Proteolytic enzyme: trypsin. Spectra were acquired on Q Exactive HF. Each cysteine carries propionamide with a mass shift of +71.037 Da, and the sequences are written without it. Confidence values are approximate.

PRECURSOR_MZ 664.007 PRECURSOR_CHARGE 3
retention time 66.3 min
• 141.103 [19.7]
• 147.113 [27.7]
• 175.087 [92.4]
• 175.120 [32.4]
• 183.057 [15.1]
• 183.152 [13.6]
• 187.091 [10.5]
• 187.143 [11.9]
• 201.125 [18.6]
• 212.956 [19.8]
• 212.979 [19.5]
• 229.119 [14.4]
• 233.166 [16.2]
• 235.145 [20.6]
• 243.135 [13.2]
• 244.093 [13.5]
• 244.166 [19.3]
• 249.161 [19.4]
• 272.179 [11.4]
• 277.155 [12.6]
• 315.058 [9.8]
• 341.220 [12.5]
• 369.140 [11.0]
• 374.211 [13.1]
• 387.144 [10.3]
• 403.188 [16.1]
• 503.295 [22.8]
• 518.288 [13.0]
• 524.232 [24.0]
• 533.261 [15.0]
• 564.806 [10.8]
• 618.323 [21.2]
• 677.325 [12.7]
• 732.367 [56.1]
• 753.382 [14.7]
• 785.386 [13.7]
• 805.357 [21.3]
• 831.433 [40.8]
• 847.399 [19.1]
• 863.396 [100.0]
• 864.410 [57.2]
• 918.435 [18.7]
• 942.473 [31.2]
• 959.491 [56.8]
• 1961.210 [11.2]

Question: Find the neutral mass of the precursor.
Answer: Applying (m/z − 1.00728) × 3 yields 1988.999 Da.

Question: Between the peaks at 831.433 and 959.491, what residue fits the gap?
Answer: The difference is 128.058, which corresponds to glutamine (Q), residue mass 128.059.

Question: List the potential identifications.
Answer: IWTQEM[+15.9949]LLQVNDQSLR
Certainty: 0.99
Not ruled out: none

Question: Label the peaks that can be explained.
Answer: 175.120 [y1+]; 503.295 [y4+]; 618.323 [y5+]; 732.367 [y6+]; 831.433 [y7+]; 959.491 [y8+]; 805.357 [b6+]; 918.435 [b7+]; 942.473 [y8-NH3+]; 272.179 [a2+]; 341.220 [LQV internal]; 374.211 [M[+15.9949]LL internal]

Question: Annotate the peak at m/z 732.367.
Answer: Ion: y6+. m/z: 732.367. Corresponds to the last 6 residues (NDQSLR), charge 1+.

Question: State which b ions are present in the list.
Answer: b6 and b7.